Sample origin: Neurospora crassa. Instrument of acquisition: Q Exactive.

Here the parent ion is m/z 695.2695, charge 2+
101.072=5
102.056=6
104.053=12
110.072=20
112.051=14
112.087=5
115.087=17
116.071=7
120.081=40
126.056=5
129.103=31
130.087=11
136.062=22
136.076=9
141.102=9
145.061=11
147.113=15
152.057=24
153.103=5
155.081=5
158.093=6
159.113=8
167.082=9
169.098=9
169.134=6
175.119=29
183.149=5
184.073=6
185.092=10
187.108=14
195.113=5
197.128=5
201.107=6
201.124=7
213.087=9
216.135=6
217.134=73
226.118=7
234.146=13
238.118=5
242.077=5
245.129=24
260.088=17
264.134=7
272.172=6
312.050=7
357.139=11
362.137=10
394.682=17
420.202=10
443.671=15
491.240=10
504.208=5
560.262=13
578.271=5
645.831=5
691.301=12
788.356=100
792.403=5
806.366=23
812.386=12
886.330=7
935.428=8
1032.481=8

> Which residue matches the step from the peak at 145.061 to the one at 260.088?
The gap comes to 115.027. The residue that fits is aspartate (D), residue mass 115.027.

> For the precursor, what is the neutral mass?
Neutral mass = 2 × (m/z − 1.00728) = 1388.524 Da.

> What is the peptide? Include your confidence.
SGDPFPMS[Phospho]AGGMR
Confidence: 0.99

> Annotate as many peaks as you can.
y8-H3PO4+ (788.356), immonium F (120.081), y1+ (175.119), b3+ (260.088), y8-H3PO4++ (394.682), y8++ (443.671), y6-H3PO4+ (560.262), y7-H3PO4+ (691.301), immonium M (104.053), b4+ (357.139), b2+ (145.061), y5+ (491.240), y4+ (420.202), y10-H3PO4+ (1032.481), y9-H3PO4+ (935.428), y8+ (886.330), y1-NH3+ (158.093), b3-H2O+ (242.077), b5+ (504.208), immonium R-NH3 (112.087)

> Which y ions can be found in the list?
y1, y4, y5 and y8.

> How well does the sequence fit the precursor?
The calculated m/z equals 695.2700; accordingly, the error equals -0.7 ppm.

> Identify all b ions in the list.
b2, b3, b4 and b5.

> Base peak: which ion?
Assignment for m/z 788.356: y8-H3PO4+, i.e. the last 8 residues (PMSAGGMR), charge 1+ after loss of phosphoric acid.